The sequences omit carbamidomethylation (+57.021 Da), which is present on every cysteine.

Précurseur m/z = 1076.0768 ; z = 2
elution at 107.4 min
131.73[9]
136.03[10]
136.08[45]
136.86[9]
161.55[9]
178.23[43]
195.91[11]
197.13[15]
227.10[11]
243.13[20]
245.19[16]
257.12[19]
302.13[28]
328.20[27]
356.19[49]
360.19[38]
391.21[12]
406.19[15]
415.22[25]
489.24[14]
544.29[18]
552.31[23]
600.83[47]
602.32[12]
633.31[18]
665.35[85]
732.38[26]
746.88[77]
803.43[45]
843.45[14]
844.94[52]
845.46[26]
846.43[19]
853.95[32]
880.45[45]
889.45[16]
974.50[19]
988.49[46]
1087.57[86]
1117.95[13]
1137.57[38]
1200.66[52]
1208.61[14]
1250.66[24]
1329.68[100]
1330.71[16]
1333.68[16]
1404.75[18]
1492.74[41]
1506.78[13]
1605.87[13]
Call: VGAGAPVYMAAVLEYLTAEIL
ID confidence: 0.90
Calculated mass: 2150.1333 Da
Precursor mass error: +2.7 ppm
Matched intensity: 42%
Backbone bonds with an ion: 9 of 20
Measured neutral mass: 2150.139 Da
Termini: one end was not made by the enzyme
Order taken from the database: V1-A5, P6-V7, Y8-M9, L16-E19
Fragment annotation:
245.19,y2
356.19,b5
552.31,b7
846.43,b9
988.49,b11
1087.57,b12
1200.66,b13
1329.68,b14
1492.74,b15
328.20,a5
257.12,internal GAGA
302.13,internal TAE
360.19,internal PVY
415.22,internal LTAE
633.31,internal PVYMAA
136.08,imm(Y)

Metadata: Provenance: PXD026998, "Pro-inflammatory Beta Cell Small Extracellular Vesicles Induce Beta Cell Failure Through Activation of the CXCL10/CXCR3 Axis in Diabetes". The specimen is from Mus musculus. Sample details: strain: MIN6; material: small extracellular vesicles from beta cells; treatment: pro-inflammatory cytokines. The sample was digested using trypsin. Note that the data were acquired on Orbitrap Fusion Lumos with HCD fragmentation.